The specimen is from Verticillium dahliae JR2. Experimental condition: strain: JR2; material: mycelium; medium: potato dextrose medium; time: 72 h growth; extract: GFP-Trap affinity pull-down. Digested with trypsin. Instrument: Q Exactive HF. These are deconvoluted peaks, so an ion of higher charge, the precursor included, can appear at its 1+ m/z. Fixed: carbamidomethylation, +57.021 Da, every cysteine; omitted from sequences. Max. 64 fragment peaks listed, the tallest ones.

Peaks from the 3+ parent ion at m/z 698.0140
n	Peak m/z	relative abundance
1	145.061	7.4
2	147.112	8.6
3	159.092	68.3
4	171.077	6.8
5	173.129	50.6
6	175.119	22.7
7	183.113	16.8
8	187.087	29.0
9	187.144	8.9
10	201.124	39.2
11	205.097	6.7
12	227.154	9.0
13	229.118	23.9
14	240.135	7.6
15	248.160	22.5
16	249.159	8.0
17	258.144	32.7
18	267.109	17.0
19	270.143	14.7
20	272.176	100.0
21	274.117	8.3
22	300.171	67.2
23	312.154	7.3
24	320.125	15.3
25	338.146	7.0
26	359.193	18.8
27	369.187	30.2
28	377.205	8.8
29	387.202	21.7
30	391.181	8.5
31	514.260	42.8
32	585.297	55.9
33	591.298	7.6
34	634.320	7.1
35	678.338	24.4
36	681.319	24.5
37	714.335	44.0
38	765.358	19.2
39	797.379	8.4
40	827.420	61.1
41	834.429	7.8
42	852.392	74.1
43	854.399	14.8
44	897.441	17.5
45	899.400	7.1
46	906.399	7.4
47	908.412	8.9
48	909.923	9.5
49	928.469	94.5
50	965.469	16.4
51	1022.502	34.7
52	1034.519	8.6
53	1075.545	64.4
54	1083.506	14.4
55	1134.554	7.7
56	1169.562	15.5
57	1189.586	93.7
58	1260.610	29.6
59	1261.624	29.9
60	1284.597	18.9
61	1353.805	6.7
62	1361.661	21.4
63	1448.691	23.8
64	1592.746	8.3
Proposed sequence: IWSLGSSTANFTLEAHETK
Confidence: 99%
Modifications: none
Formula: C93H142N24O31
Mass error: -3.4 ppm
Bonds covered: 16 of 18
Protein match: Coatomer subunit beta' (BJF96_g3590, A0A2J8CRP9)
Species: Verticillium dahliae
Neutral mass: 2091.020 Da
Peak assignments: 145.061 int(GS); 147.112 y1; 159.092 Imm-W; 173.129 int(SL-CO); 183.113 int(SL-H2O); 201.124 int(SL); 240.135 int(SLG-H2O); 248.160 y2; 258.144 int(SLG); 267.109 int(HE); 272.176 a2; 274.117 int(WS); 300.171 b2; 338.146 int(EAH); 359.193 y3-H2O; 369.187 b3-H2O; 377.205 y3; 387.202 b3; 514.260 y4; 585.297 y5; 714.335 y6; 827.420 y7; 928.469 y8; 1075.545 y9; 1189.586 y10; 1260.610 y11; 1261.624 y11 isotope; 1361.661 y12; 1448.691 y13; 1592.746 y15